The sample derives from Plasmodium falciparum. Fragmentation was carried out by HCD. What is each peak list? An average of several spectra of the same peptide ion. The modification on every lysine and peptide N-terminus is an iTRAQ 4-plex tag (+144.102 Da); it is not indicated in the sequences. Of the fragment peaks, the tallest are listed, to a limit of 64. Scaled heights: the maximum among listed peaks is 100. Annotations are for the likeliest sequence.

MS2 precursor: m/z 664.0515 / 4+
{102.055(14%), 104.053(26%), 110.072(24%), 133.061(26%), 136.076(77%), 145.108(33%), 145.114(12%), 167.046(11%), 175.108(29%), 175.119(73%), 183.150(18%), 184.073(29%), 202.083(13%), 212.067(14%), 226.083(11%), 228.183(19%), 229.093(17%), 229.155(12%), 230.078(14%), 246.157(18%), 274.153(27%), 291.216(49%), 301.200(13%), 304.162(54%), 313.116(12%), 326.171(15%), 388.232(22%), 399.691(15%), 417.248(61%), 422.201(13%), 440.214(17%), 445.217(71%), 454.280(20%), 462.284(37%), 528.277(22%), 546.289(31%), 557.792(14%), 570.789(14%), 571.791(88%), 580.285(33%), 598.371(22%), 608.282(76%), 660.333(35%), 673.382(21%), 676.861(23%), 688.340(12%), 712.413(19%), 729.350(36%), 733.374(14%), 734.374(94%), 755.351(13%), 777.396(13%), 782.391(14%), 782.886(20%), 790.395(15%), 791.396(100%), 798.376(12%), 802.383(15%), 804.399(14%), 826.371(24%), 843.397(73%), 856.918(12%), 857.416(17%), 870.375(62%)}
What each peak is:
175.119 → y1
304.162 → y2
417.248 → y3
546.289 → y4
660.333 → y5
274.153 → b1
445.217 → b3
608.282 → b4
755.351 → b5
870.375 → b6
571.791 → b7^2
676.861 → b9^2
734.374 → b10^2
791.396 → b11^2
856.918 → b12^2
528.277 → y4-18
729.350 → y6-98
843.397 → y7-98
422.201 → y7-98^2
782.391 → b11-18^2
782.886 → b11-17^2
246.157 → a1
580.285 → a4
202.083 → int DN-28
230.078 → int DN
326.171 → int PLD
388.232 → int DK
440.214 → int PLDN
598.371 → int DKPL
102.055 → E immonium
104.053 → M immonium
136.076 → Y immonium
145.108 → cleaved tag
857.416 → b12^2 13C
Match: EGNYFDKPLDNMNS(+79.97)NELER (confidence 0.99)
PTMs: phosphorylation on S14
Monoisotopic mass: 2652.1771 Da
Backbone bonds with an ion: 15 of 18